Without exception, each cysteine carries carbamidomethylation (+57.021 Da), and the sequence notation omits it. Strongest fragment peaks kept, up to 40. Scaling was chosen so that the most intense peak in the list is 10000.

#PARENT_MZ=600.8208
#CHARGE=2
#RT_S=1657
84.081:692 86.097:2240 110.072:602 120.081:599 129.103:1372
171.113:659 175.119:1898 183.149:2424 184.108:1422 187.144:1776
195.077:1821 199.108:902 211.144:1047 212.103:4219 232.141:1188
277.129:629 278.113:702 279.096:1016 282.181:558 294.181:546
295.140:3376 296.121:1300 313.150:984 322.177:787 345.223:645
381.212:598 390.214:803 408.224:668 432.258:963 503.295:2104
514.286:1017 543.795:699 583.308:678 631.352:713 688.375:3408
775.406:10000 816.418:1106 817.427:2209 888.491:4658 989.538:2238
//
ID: NPTLSGQASIGR
Estimated probability: 99%
Other contenders: -
Modified residues: none; Calculated monoisotopic mass: 1199.6258 Da; Error: +1.0 ppm; Intensity explained: 71%; Backbone bonds with an ion: 11 of 11; Protein match: Type I secretion outer membrane protein, TolC family (Pden_2727, A1B5L7); Location: 268-279; Species: Paracoccus denitrificans; Observed mass: 1199.627 Da
Fragment annotation: 86.097 -> Imm-L/I | 171.113 -> int IG | 175.119 -> y1+ | 184.108 -> a2+ | 195.077 -> b2-NH3+ | 199.108 -> int PT | 212.103 -> b2+ | 232.141 -> y2+ | 295.140 -> b3-H2O+ | 296.121 -> b3-NH3+ | 313.150 -> b3+ | 345.223 -> y3+ | 408.224 -> b4-H2O+ | 432.258 -> y4+ | 503.295 -> y5+ | 543.795 -> y11++ | 631.352 -> y6+ | 688.375 -> y7+ | 775.406 -> y8+ | 888.491 -> y9+ | 989.538 -> y10+

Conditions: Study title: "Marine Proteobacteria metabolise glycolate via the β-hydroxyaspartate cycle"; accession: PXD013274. The sample is from Paracoccus denitrificans PD1222. Experimental condition: strain: PD1222; material: cells; time: mid-exponential phase; extract: SDS lysate, tryptic peptides (SP3). Digestion enzyme: trypsin. Mass spectrometer: Q Exactive.